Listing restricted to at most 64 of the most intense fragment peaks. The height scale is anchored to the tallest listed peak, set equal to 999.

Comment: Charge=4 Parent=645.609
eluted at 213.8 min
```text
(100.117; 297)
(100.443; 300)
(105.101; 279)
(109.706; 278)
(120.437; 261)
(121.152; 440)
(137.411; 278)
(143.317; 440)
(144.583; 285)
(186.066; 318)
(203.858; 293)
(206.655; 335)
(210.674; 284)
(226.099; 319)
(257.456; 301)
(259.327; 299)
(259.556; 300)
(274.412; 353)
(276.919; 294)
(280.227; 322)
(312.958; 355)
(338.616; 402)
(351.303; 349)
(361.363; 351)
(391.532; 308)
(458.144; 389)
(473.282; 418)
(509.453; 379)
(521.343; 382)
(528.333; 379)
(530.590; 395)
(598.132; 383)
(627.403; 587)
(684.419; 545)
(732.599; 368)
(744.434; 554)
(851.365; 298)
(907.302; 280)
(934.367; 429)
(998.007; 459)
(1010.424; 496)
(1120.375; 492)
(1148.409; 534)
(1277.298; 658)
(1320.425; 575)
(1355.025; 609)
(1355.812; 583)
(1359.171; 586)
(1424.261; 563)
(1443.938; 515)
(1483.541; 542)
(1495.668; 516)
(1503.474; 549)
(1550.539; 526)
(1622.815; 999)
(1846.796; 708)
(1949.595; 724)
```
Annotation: 473.282 y5; 744.434 y8; 528.333 b3; 627.403 b4; 684.419 b5
Matches:
1. (tmt)-ANIVGPWIENQLDGVASIGVAAR (0.60)
Measured neutral mass: 2578.407 Da

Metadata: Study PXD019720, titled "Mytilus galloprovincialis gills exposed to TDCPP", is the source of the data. Sample origin: Mytilus galloprovincialis. Sample conditions: run type: fraction series; material: gills; mixed conditions: control, solvent control (acetone) and TDCPP 10 µg/L at 7 and 28 days; extract: high pH reversed-phase peptide fraction; fraction: fraction 7. Enzymatic digestion was performed using trypsin. These spectra were measured on LTQ Orbitrap Elite.